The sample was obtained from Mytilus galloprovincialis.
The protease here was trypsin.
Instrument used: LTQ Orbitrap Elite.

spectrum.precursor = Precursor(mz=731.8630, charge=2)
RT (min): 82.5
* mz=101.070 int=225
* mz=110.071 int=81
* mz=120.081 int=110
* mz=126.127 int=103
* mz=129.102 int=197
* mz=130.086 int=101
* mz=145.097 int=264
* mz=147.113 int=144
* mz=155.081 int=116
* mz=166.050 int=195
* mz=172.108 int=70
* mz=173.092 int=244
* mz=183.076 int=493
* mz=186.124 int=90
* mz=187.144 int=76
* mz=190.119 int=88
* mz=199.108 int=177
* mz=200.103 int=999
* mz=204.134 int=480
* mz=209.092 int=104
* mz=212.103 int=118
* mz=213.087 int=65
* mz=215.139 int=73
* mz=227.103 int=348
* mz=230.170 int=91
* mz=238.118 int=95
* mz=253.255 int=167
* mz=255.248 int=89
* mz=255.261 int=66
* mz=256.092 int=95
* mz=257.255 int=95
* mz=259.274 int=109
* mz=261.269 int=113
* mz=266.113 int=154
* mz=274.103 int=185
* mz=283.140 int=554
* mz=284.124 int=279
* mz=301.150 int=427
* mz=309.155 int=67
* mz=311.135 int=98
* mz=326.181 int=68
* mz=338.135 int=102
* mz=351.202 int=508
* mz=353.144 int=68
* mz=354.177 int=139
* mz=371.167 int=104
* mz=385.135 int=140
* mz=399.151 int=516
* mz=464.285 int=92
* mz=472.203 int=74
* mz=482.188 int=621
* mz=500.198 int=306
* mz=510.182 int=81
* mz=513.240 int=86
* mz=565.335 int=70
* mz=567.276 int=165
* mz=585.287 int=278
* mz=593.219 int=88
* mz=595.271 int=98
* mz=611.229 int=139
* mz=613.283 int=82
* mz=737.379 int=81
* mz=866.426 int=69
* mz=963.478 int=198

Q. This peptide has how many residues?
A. The peptide has 14 residues.

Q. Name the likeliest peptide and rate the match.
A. AQTAQPEGDTIFGK [secure, 99%]

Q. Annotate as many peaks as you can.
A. Imm-Q at 101.070, Imm-F at 120.081, y1-H2O at 129.102, y1-NH3 at 130.086, int TA-CO at 145.097, y1 at 147.113, int TA-H2O at 155.081, a2 at 172.108, int TA at 173.092, b2-NH3 at 183.076, y2-H2O at 186.124, int TI-CO at 187.144, int PE-CO at 199.108, b2 at 200.103, y2 at 204.134, int PE-H2O at 209.092, int TI at 215.139, int PE at 227.103, int GDT-H2O at 256.092, int GDT at 274.103, b3-H2O at 283.140, b3-NH3 at 284.124, b3 at 301.150, y3 at 351.202, b4-H2O at 354.177, int PEGD at 399.151, y4 at 464.285, int PEGDT at 500.198, y5 at 565.335, int PEGDTI at 613.283, y7 at 737.379, y8 at 866.426, y9 at 963.478

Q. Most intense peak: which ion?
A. That peak, m/z 200.103, is b2: the first 2 residues (AQ), charge 1+.